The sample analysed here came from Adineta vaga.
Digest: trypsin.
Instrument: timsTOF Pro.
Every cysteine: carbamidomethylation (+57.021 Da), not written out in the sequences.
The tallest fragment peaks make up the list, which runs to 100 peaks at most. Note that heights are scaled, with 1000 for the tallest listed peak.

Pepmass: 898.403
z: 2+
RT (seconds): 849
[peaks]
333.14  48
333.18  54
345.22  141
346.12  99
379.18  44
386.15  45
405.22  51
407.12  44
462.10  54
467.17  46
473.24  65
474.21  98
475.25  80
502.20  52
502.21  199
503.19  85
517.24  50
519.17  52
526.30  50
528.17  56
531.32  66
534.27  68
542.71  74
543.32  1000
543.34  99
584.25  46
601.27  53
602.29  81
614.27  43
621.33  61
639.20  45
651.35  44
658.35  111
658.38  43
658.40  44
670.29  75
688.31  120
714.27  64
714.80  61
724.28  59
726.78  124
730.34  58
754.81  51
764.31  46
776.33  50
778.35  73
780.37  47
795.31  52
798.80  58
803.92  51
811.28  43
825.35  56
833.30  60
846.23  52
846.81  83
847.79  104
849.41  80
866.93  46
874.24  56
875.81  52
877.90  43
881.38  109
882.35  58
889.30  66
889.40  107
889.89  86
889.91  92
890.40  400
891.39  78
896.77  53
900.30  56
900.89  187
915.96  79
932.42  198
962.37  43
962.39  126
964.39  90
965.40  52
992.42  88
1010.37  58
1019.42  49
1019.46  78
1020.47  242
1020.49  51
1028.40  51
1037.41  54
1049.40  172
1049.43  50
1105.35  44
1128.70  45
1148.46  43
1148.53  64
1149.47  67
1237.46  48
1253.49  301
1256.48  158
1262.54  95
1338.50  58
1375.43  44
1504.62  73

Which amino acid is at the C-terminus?
R, arginine.

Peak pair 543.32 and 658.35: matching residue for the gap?
The observed gap, 115.03, agrees with the residue mass of aspartate (D), 115.03.

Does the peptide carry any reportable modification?
None.

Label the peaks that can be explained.
345.22: y3 +GLR | 543.32: y5 +PT | 658.35: y6 +D | 932.42: y8 +CN | 1019.46: y9 +S | 1262.54: y11 +NE | 1504.62: y13 +NQ | 534.27: b4 | 1253.49: b10 | 754.81: b13²⁺ +PTG | 526.30: y5-NH3 | 825.35: y14-H2O²⁺ | 517.24: b4-NH3 | 889.40: precursor-H2O²⁺ | 889.89: precursor-NH3²⁺

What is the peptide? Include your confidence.
KYNQNESCNDPTGLR
Confidence: confident

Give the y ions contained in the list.
y3, y5, y6, y8, y9, y11 and y13.

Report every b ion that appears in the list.
b4, b10 and b13.

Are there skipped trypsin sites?
1 skipped, after K1.